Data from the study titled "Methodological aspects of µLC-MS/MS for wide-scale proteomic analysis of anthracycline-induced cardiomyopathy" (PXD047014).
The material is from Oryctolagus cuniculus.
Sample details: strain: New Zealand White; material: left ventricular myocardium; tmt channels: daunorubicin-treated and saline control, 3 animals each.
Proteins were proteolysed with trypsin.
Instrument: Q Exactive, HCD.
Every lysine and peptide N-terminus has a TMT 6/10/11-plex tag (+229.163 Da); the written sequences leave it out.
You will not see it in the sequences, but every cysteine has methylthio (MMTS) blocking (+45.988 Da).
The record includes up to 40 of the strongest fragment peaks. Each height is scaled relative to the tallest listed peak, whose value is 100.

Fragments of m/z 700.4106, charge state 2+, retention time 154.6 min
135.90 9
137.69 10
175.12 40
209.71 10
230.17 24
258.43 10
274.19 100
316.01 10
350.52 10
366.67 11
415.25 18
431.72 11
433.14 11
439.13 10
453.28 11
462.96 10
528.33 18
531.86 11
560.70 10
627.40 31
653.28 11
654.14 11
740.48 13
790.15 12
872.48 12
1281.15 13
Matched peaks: 175.12 [y1], 230.17 [tag ion], 274.19 [y2], 415.25 [b2], 528.33 [b3], 627.40 [b4], 740.48 [b5], 872.48 [y8]
What it could be: {"GQLVLAAEDVR": "confident"}
Modified residues: only the fixed ones | Bonds covered: 6 of 10 | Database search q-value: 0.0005 | Protein: Apolipoprotein A-IV (APOA4, B7NZM0) | Location: 265-275 | Species: Oryctolagus cuniculus | Measured neutral mass: 1398.807 Da